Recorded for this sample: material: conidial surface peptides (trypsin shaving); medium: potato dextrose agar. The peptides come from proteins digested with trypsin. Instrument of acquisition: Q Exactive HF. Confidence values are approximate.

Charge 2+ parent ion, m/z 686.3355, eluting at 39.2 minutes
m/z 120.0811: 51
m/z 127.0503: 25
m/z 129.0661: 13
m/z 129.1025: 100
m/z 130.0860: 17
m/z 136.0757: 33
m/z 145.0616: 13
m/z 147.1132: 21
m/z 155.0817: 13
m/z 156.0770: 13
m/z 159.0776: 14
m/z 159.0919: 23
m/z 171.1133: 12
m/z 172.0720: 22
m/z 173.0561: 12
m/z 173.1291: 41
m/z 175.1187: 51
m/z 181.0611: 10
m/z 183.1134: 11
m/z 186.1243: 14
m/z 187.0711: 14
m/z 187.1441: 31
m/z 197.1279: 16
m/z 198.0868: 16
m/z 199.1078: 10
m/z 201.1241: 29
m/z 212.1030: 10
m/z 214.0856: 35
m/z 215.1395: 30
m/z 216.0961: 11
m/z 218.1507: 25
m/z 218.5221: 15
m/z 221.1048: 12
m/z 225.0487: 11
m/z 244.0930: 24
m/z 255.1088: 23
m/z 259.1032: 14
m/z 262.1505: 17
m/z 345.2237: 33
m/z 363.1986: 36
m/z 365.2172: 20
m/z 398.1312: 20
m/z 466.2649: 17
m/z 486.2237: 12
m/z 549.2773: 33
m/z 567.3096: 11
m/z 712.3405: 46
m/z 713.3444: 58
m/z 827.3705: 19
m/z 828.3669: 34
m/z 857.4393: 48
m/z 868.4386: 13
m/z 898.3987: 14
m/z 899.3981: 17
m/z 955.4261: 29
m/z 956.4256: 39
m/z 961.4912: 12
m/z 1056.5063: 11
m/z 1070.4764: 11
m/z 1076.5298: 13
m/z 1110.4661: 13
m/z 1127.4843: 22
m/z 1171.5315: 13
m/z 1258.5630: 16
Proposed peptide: ISDSTSDVTTFAK
Assignment confidence: 99%
PTMs: none | Formula: C58H94N14O24 | Calculated monoisotopic mass: 1370.6565 Da | Precursor mass error: -0.1 ppm | Intensity explained: 28% | Bonds covered: 9 of 12 | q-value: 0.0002 | Observed mass: 1370.656 Da | Residues the ladder does not order: S4-T5, S6-V8
Peaks accounted for:
- y1-H2O, 129.1025
- imm. F, 120.0811
- a2, 173.1291
- b2, 201.1241
- y2, 218.1507
- y1, 147.1132
- y3, 365.2172
- y1-NH3, 130.0860
- y4, 466.2649
- y12, 1258.5630
- y8, 868.4386
- y11, 1171.5315
- b5-H2O, 486.2237
- b2-H2O, 183.1134
- y5, 567.3096
- y10, 1056.5063